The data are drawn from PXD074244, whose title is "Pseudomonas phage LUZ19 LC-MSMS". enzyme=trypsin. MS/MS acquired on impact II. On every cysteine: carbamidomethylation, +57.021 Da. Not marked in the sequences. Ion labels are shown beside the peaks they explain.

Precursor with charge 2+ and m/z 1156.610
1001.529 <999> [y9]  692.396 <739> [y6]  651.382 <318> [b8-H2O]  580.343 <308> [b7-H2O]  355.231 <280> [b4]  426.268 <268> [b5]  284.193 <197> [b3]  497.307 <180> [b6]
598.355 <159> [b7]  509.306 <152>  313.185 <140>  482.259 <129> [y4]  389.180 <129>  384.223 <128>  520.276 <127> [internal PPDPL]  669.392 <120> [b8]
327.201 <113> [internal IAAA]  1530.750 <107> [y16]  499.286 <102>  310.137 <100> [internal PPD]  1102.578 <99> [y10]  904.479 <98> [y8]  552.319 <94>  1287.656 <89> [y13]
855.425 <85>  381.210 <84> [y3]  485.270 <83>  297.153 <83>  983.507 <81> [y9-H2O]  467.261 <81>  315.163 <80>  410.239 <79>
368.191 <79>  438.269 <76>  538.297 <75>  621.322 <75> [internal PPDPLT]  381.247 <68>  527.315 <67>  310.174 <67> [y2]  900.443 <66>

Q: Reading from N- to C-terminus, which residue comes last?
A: Lysine, i.e. K.

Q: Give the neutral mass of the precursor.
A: It comes to 2311.205 Da, via (m/z − 1.00728) × 2.

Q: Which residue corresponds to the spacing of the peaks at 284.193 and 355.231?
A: That is a gap of 71.038, so it matches alanine (A) (residue mass 71.037).

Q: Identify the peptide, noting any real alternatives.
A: AVIAAATALGGEGGATPPDPLTAYK (99%)

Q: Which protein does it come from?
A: Phage particle protein (gp47, A9J7E3), residues 46 to 70.

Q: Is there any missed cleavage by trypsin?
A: Count: 0.

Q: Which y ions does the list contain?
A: y2, y3, y4, y6, y8, y9, y10, y13 and y16.

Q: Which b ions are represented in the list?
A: b3, b4, b5, b6, b7 and b8.